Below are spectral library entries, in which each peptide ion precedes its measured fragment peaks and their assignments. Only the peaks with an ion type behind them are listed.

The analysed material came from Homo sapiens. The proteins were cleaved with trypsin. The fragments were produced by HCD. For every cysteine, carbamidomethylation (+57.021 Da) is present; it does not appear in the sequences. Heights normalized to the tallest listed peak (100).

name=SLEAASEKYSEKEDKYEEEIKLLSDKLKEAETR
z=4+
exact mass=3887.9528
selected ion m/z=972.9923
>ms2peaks
peak 276.166 I=100 [y2]
peak 330.165 I=75 [b3]
peak 401.202 I=44 [b4]
peak 476.246 I=42 [y4]
peak 487.783 I=27 [y8 2+]
peak 605.287 I=50 [y5]
peak 701.899 I=18 [y12 2+]
peak 702.403 I=24 [y12 2+ isotope]
peak 733.383 I=80 [y6]
peak 765.945 I=26 [y13 2+]
peak 784.358 I=18 [b14 2+]
peak 822.486 I=19 [y14 2+]
peak 846.469 I=69 [y7]
peak 848.404 I=18 [b15 2+]
peak 848.909 I=32 [b15 2+ isotope]
peak 1016.038 I=22 [y17 2+]
peak 1016.545 I=36 [y17 2+ isotope]
peak 1089.588 I=38 [y9]
peak 1097.576 I=50 [y18 2+]
peak 1098.083 I=78 [y18 2+ isotope]
peak 1139.915 I=17 [y28 3+]
peak 1161.634 I=23 [y19 2+]
peak 1163.590 I=25 [y29 3+]
peak 1163.925 I=76 [y29 3+ isotope]
peak 1176.619 I=81 [y10]
peak 1283.660 I=19 [y21 2+]
peak 1289.700 I=53 [y11]
peak 1402.790 I=39 [y12]
peak 1530.887 I=24 [y13]
//
P(correct): 0.99

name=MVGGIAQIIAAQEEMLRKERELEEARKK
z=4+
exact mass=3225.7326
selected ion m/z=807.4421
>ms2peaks
peak 228.134 I=13 [internal-GGI]
peak 231.116 I=21 [b2]
peak 242.149 I=4 [internal-QI]
peak 288.137 I=5 [b3]
peak 299.172 I=10 [internal-GGIA]
peak 313.186 I=6 [internal-IAQ]
peak 327.202 I=4 [internal-VGGI]
peak 345.158 I=13 [b4]
peak 430.251 I=9 [a5]
peak 458.240 I=4 [b5]
peak 502.346 I=10 [y4]
peak 579.834 I=4 [y9 2+]
peak 631.385 I=3 [y5]
peak 758.402 I=6 [y18 3+]
peak 782.083 I=12 [y19 3+]
peak 819.779 I=25 [y20 3+]
peak 857.472 I=23 [y21 3+]
peak 900.160 I=22 [y22 3+]
peak 908.507 I=5 [y14 2+]
peak 923.841 I=60 [y23 3+]
peak 961.534 I=10 [y24 3+]
peak 980.544 I=11 [y25 3+]
peak 999.553 I=100 [y26 3+]
peak 1032.573 I=12 [y27 3+]
peak 1128.598 I=4 [y18-NH3 2+]
peak 1137.101 I=5 [y18 2+]
peak 1164.109 I=6 [y19-NH3 2+]
peak 1172.635 I=6 [y19 2+]
peak 1220.654 I=7 [y20-NH3 2+]
peak 1229.168 I=9 [y20 2+]
peak 1277.202 I=3 [y21-NH3 2+]
peak 1285.711 I=5 [y21 2+]
peak 1289.662 I=11 [b23-H2O 2+]
//
P(correct): 0.99

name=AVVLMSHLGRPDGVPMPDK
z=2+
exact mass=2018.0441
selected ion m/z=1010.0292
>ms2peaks
peak 110.072 I=10 [imm H]
peak 129.102 I=21 [y1-H2O]
peak 130.086 I=3 [y1-NH3]
peak 143.118 I=4 [a2]
peak 147.113 I=13 [y1]
peak 171.113 I=19 [b2]
peak 201.106 I=4 [internal-PM-CO]
peak 213.088 I=10 [internal-PD]
peak 229.100 I=6 [internal-PM]
peak 262.141 I=6 [y2]
peak 270.181 I=32 [b3]
peak 341.182 I=11 [y3-H2O]
peak 359.191 I=100 [y3]
peak 383.266 I=16 [b4]
peak 441.182 I=10 [internal-PMPD]
peak 490.234 I=4 [y4]
peak 587.284 I=67 [y5]
peak 638.844 I=3 [b12 2+]
peak 716.891 I=16 [b14 2+]
peak 720.387 I=3 [b7-H2O]
peak 738.396 I=5 [b7]
peak 743.379 I=20 [y7]
peak 753.378 I=6 [y14 2+]
peak 765.418 I=5 [b15 2+]
peak 830.935 I=16 [b16 2+]
peak 851.485 I=12 [b8]
peak 875.444 I=17 [y16 2+]
peak 924.978 I=6 [y17 2+]
peak 936.977 I=20 [b18 2+]
peak 955.456 I=10 [y9]
peak 1001.019 I=11 [precursor-H2O 2+]
peak 1001.529 I=19 [precursor-NH3 2+]
peak 1064.601 I=16 [b10]
peak 1144.614 I=13 [b11-NH3]
peak 1168.570 I=18 [y11]
peak 1276.676 I=24 [b12]
peak 1281.646 I=14 [y12]
peak 1404.771 I=18 [a14]
peak 1418.721 I=11 [y13]
peak 1432.776 I=41 [b14]
peak 1505.747 I=13 [y14]
peak 1636.780 I=11 [y15]
peak 1660.874 I=17 [b16]
//
P(correct): 0.99